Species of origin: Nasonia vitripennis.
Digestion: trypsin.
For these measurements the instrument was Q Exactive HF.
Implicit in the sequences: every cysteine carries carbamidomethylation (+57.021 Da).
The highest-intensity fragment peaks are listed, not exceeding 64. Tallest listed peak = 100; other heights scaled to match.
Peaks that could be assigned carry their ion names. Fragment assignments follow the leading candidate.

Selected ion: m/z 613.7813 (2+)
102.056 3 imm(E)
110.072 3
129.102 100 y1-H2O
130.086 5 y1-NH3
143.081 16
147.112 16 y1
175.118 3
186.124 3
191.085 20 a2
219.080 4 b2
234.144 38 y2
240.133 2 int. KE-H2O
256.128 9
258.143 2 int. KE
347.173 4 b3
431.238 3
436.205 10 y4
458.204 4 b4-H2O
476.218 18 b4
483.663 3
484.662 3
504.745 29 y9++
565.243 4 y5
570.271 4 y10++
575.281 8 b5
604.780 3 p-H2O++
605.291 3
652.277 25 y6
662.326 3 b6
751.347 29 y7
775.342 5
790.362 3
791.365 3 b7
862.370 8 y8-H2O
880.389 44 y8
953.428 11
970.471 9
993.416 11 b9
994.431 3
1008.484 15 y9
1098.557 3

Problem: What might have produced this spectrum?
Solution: SMKEVSESDSK
Match confidence: 99%

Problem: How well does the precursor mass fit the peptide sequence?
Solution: The calculated value is m/z 613.7821, and the resulting error is -1.3 ppm.

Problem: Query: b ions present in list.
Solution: b2, b3, b4, b5, b6, b7 and b9.